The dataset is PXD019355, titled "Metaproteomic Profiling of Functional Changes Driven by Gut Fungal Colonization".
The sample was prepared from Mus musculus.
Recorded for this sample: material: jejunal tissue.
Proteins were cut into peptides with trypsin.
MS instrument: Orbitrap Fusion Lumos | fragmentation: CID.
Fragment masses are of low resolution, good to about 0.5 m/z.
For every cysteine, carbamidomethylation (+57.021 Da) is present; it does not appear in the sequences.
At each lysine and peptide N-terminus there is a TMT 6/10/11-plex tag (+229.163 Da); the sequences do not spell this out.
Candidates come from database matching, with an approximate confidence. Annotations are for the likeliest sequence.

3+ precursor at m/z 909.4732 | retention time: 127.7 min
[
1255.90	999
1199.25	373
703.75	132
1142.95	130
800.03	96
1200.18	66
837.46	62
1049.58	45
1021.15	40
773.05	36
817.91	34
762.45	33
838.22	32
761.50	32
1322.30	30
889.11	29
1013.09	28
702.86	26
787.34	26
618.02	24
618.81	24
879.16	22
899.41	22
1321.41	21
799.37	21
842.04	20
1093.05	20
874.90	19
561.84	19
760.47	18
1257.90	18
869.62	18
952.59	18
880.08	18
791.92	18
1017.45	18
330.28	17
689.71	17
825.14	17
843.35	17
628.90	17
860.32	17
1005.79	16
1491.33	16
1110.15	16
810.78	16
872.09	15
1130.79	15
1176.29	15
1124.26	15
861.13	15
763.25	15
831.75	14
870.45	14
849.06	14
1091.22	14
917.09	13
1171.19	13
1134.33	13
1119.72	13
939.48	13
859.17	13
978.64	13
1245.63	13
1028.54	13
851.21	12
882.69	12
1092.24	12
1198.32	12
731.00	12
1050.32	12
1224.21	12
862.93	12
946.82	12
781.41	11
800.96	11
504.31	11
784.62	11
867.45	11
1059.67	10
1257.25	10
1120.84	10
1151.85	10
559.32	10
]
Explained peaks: 1321.41 [y11], 703.75 [b11(2+)], 817.91 [b13(2+) +NN], 1021.15 [b16(2+) +DEY], 1049.58 [b17(2+) +G], 1142.95 [b18(2+) +W], 1199.25 [b19(2+) +I], 800.03 [b19(3+)], 1255.90 [b20(2+) +L]
Ranking:
#1 DFHPVPSIIGINNDEYGWILPT	high, 99%
Mods: only the fixed ones
Error: +0.8 ppm
Bonds covered: 7 of 21
From protein: Pyrethroid hydrolase Ces2e (Ces2e, Q8BK48)
Protein positions: 331-352
Protein's organism: Mus musculus
Order not shown by the fragments: D1-I11, D14-Y16, P21-T22